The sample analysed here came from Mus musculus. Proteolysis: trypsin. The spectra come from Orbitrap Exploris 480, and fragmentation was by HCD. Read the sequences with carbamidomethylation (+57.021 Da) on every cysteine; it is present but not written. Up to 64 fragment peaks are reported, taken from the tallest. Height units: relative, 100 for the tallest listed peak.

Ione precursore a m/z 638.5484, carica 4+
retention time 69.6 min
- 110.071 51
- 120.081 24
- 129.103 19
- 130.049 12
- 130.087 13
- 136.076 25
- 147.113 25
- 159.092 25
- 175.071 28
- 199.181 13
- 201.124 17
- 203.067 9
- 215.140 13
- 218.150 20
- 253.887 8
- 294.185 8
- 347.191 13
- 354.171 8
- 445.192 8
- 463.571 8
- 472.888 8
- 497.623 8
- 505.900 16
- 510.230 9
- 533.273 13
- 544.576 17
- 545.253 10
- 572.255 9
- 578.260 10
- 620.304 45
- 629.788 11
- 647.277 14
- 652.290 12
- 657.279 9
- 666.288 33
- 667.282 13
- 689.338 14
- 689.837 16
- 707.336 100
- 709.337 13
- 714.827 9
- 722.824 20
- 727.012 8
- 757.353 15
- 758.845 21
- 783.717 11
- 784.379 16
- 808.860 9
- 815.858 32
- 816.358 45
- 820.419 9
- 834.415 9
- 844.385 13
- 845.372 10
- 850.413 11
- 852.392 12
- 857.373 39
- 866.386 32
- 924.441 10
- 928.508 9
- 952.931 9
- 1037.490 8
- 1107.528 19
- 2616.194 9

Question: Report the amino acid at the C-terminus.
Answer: Lysine (K)

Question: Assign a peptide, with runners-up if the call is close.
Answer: DSGLHHGPMFDHLADTLSSWEAK
Chance of being right: 0.99
Lower-ranked matches: none in contention

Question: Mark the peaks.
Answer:
* 147.113 = y1 +K
* 218.150 = y2 +A
* 347.191 = y3 +E
* 533.273 = y4 +W
* 620.304 = y5 +S
* 707.336 = y6 +S
* 354.171 = y6^2+
* 820.419 = y7 +L
* 1107.528 = y10 +ADT
* 924.441 = y16^2+
* 952.931 = y17^2+ +G
* 727.012 = y19^3+ +HH
* 783.717 = y21^3+ +GL
* 203.067 = b2 +DS
* 510.230 = b5 +GLH
* 666.288 = b12^2+
* 722.824 = b13^2+ +L
* 505.900 = b14^3+ +A
* 815.858 = b15^2+ +D
* 866.386 = b16^2+ +T
* 129.103 = y1-18
* 130.087 = y1-17
* 201.124 = y2-17
* 689.338 = y6-18
* 657.279 = b12-18^2+
* 857.373 = b16-18^2+
* 175.071 = a2
* 215.140 = int(TL)
* 110.071 = imm. H
* 120.081 = imm. F
* 159.092 = imm. W
* 816.358 = b15^2+ isotope

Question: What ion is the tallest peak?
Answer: That's y6 at m/z 707.336, in other words the last 6 residues (SSWEAK), charge 1+.

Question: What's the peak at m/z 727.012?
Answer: The peak at m/z 727.012 belongs to y19^3+, i.e. the last 19 residues (HHGPMFDHLADTLSSWEAK), charge 3+.

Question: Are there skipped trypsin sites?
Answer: No missed cleavages.